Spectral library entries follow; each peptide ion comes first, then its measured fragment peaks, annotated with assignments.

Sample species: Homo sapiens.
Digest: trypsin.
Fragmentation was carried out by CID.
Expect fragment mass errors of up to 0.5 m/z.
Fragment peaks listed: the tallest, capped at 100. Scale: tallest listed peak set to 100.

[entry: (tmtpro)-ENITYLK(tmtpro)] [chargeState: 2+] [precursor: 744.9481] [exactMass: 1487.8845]
M/Z        int [%]    assignment
434.28     38.0       b1
451.31     89.6       y1
501.38     8.7
508.32     10.2
522.30     6.4
532.31     16.4
548.31     34.9       b2
564.37     55.3       y2
565.35     9.0        y2+i
632.83     8.8
633.38     26.0       a3
638.38     6.6
661.37     59.1       b3
661.81     8.4
662.35     8.5
664.11     7.1
686.98     7.8
690.23     7.7
691.53     6.7
694.30     16.3
694.78     11.6
695.33     6.2
695.83     6.8
702.33     6.4
704.34     8.7
705.14     9.5
709.48     7.4        y3-H2O
712.89     21.5
713.38     7.8
714.86     7.3
715.33     6.7
718.36     24.7
721.05     7.4
722.78     14.8
723.34     17.8
723.81     16.9
724.32     13.8
725.05     10.2
727.45     91.6       y3
728.43     22.1       y3+i
729.08     7.2
729.53     8.0
730.68     6.6
732.36     7.4
733.78     9.8
734.60     7.4
735.92     66.4       parent-H2O²⁺
736.41     41.1
736.83     22.9
737.54     13.5
762.44     40.3       b4
763.25     6.4        b4+i
784.39     6.8
786.36     14.0
786.80     19.3
803.31     7.3
828.49     65.3       y4
829.02     6.4
829.47     12.8
847.45     6.5
866.94     7.4
867.37     6.7
884.50     6.7
897.48     6.6        a5
907.48     23.2       b5-H2O
908.47     7.0
925.51     48.7       b5
926.40     11.1       b5+i
941.59     18.7       y5
942.57     8.3        y5+i
948.53     6.4
949.01     13.5
949.61     7.8
1021.67    7.1        b6-NH3
1037.03    7.9
1037.47    10.2
1038.61    82.6       b6
1039.51    27.4       b6+i
1039.98    14.1
1055.60    53.2       y6
1056.63    26.2       y6+i
1063.56    8.3
1256.68    9.2
1257.75    6.2
1259.68    29.0
1260.73    9.3
1314.76    7.4
1315.77    8.7
1316.69    10.0
1327.72    43.4
1328.33    10.9
1328.78    75.3
1329.70    44.2
1330.18    7.1
1330.76    37.8
1331.73    56.1
1332.76    69.2
1333.78    100.0
1334.78    80.4
1335.65    18.0
END
ID confidence: confident

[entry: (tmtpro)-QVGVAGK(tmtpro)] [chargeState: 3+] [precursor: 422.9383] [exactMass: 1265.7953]
M/Z        int [%]    assignment
143.15     1.7
171.16     2.5
174.15     1.7
230.23     1.6
231.25     1.2
234.26     2.3
235.28     4.2
254.66     1.4
263.22     10.1
265.21     2.8
275.21     2.2
288.24     2.8
290.19     1.6
295.23     6.1
311.25     12.3
311.79     2.1
323.20     1.3
323.70     19.2
324.20     5.1
330.74     1.5
331.29     1.2
334.29     1.1
339.72     7.8        y4²⁺
340.25     2.7
344.82     3.2        b4²⁺
366.22     17.4
366.72     5.7
371.20     1.2
379.71     3.3
380.21     65.3       b5²⁺
380.70     20.8
381.27     1.9
388.31     4.0
395.22     1.5
402.99     1.3
405.35     6.4        a1
407.45     1.1
407.85     1.5
408.29     1.7
408.75     26.3       b6²⁺
409.24     10.5
409.76     1.0
411.25     3.1
413.74     2.3
414.23     2.2
416.95     22.9       parent-H2O³⁺
417.30     12.0
417.70     1.1
436.28     3.5
451.34     22.8       y1
452.29     3.4        y1+i
490.31     8.8        y2-H2O
490.82     1.1
507.37     4.0
508.35     100.0      y2
508.86     3.1
509.34     17.7
555.78     1.2
556.83     1.1
589.34     11.8       b3
590.32     2.8        b3+i
621.40     2.8
645.35     1.5
645.96     1.9
646.40     50.7
647.37     10.5
678.42     3.4        y4
688.34     1.3
END
ID confidence: confident

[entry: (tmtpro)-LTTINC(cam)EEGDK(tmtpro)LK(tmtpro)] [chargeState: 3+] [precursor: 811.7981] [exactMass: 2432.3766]
M/Z        int [%]    assignment
305.20     5.0
388.33     4.4
390.34     5.1        a1
418.26     17.3       b1
451.31     27.7       y1
498.84     47.0       y3²⁺
499.35     6.5
519.35     8.6        b2
564.39     13.9       y2
584.87     26.5       y5²⁺
585.43     6.8
602.32     4.4        b3-H2O
620.39     10.6       b3
621.41     6.0
649.41     11.8       y6²⁺
692.35     4.4
705.50     5.3
710.45     6.5
715.50     5.9        b4-H2O
733.42     15.5       b4
735.24     4.1
767.41     5.4
768.47     16.7
779.36     4.4
779.80     13.6
780.84     4.9
781.32     4.7
790.54     10.9
790.92     5.1
791.28     4.1
791.73     8.9
793.64     13.8
794.42     20.5       y8²⁺
795.39     6.6
796.28     6.5
797.25     8.1
798.62     4.1
799.49     4.4
799.99     16.9
802.89     28.4
803.39     22.4
839.53     5.3
841.54     5.8
842.49     7.3
847.52     13.3       b5
848.42     5.3        b5+i
850.93     14.1       y9²⁺
851.33     8.1
907.53     4.9        y10²⁺
935.52     19.0       b11²⁺
936.12     10.1
958.00     6.2        y11²⁺
958.65     4.2
983.57     4.2
991.39     4.4
991.95     26.5       b12²⁺
992.53     24.6
993.20     6.6
996.70     11.5       y3
1007.53    4.9        b6
1008.53    26.4       y12²⁺
1009.07    18.3
1009.63    4.8
1013.66    6.5
1014.59    5.6
1065.09    6.2
1065.57    9.3
1093.58    5.1
1101.59    12.0
1102.14    4.5
1102.59    22.2
1103.22    16.8
1128.04    6.5
1128.57    13.6
1129.07    9.8
1129.60    10.9
1130.07    11.5
1130.62    18.1
1131.06    25.3
1131.58    9.8
1136.61    39.9       b7
1137.10    60.3
1137.62    57.7
1138.12    39.4
1138.58    52.2
1139.09    87.0
1139.59    98.6
1140.12    100.0
1140.66    45.9
1141.16    8.7
1141.59    5.3
1142.60    4.3
1152.57    6.1
1153.07    5.0
1168.71    9.8        y5
1265.61    18.3       b8
1266.60    6.2        b8+i
1437.65    30.6       b10
1438.67    15.8       b10+i
1467.72    4.2
END
ID confidence: confident

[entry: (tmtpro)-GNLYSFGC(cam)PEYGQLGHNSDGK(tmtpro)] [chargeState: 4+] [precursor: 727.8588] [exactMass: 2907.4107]
M/Z        int [%]    assignment
411.25     11.1
418.33     5.3
420.19     6.9
451.34     22.5       y1
452.27     8.6        y1+i
484.73     23.4
485.28     10.9
493.67     7.7
508.31     14.1       y2
509.74     7.9        y7²⁺
522.26     29.2
522.72     13.1
530.74     10.1
531.30     14.8
556.72     5.1
566.37     6.1        y8²⁺
569.29     35.4       y13³⁺
569.81     21.4
580.32     6.9
589.32     15.5       b3
602.26     16.3
602.77     7.0
622.70     26.3
630.31     7.8        y9²⁺
641.85     7.5
648.27     5.5
658.80     14.0       y10²⁺
659.33     6.6
669.08     48.8
678.33     5.5
687.82     5.5
688.40     26.4
690.52     6.3
691.07     21.3
691.93     7.1
693.09     14.4
695.77     9.6
696.28     5.6
698.31     5.9
700.84     8.1
701.25     10.9
706.31     7.3        b10-H2O²⁺
706.82     19.3
707.19     16.0
707.58     20.9
708.05     5.1
708.47     6.1
709.18     8.1
709.85     7.4
710.38     13.6       y4
711.72     16.3
712.09     17.8
712.50     8.3
713.22     12.0
713.96     13.7
715.11     10.6
715.53     8.5        b10²⁺
715.89     11.6
716.20     5.3
716.64     7.8
718.89     37.8
719.52     20.9
752.40     22.3       b4
762.90     5.2
784.36     8.6
797.00     9.9        b11²⁺
800.94     7.0
801.24     6.8
801.85     8.5
821.34     14.9
824.35     6.0        y5
835.85     24.4
836.45     9.4
839.41     18.6       b5
840.42     5.8        b5+i
844.36     13.0
844.84     9.6
853.36     100.0      y13²⁺
853.86     61.2
854.35     17.1
855.28     6.4
866.34     11.8
933.41     14.4       y14²⁺
933.89     14.3
945.89     5.7
961.96     23.6       y15²⁺
962.40     15.1
986.55     8.8        b6
987.48     6.4        b6+i
1012.99    8.1
1013.48    6.7
1014.01    10.7
1035.46    8.1        y16²⁺
1036.44    6.3
1037.50    5.5
1043.54    10.0       b7
1078.85    8.6
1079.35    9.2
1203.55    19.7       b8
1204.60    6.5        b8+i
END
ID confidence: confident

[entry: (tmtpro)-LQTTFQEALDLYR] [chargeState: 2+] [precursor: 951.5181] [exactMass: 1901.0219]
M/Z        int [%]    assignment
390.26     17.5       a1
418.26     47.6       b1
451.27     97.2       y3
452.22     29.5       y3+i
546.35     30.8       b2
547.28     17.2
566.23     14.5       y4
679.33     14.8       y5
730.37     15.0       b4-H2O
748.59     17.2       b4
750.33     25.7       y6
751.36     38.2
807.43     15.9
810.82     14.6
854.62     16.8
862.27     19.4
863.55     17.1
871.32     15.0
875.39     18.4
877.52     16.3       b5-H2O
879.44     18.8       y7
880.70     18.2
881.18     24.8
895.61     24.2       b5
896.43     34.3
898.74     15.7
901.80     18.8
907.60     16.7
908.26     23.8
910.65     23.0
912.42     16.0
914.82     17.8
915.27     17.8
918.17     17.5
919.26     17.2
920.74     38.7
924.48     27.8
924.99     15.0
925.70     28.6
926.07     19.3
927.44     14.6
929.91     43.6
930.38     29.3
931.04     72.2
931.69     19.0
932.31     24.0
932.86     22.0
933.44     22.6
933.97     23.8
934.44     47.7
935.08     17.4
935.90     16.1
936.29     32.9
937.11     25.4
938.49     18.0
938.96     20.7
939.44     24.2
939.91     21.6
940.39     22.3
942.51     14.9
942.88     55.7       parent-H2O²⁺
943.44     50.2       parent-NH3²⁺
1007.48    16.3       y8
1008.01    16.9
1008.56    29.3
1023.37    25.9
1024.48    17.7
1035.42    15.9
1039.54    17.2
1052.49    18.1
1086.69    30.1
1090.20    14.8
1119.12    21.2
1152.69    31.3       b7
1153.58    26.7       b7+i
1155.58    26.3
1223.68    16.2       b8
1224.59    30.9
1255.55    20.6       y10
1256.63    37.1
1337.71    17.8
1357.68    52.8
1358.63    15.4
1451.71    30.3       b10
1452.77    100.0
1453.79    16.0
1467.78    22.2
1468.65    24.4
1484.61    20.8       y12
1485.68    84.4
1486.68    17.6
1673.86    21.3
1741.88    24.5
1742.87    62.0
1743.84    54.9
1744.85    44.1
1745.89    72.3
1746.84    80.9
1747.84    87.5
1748.83    65.3
END
ID confidence: confident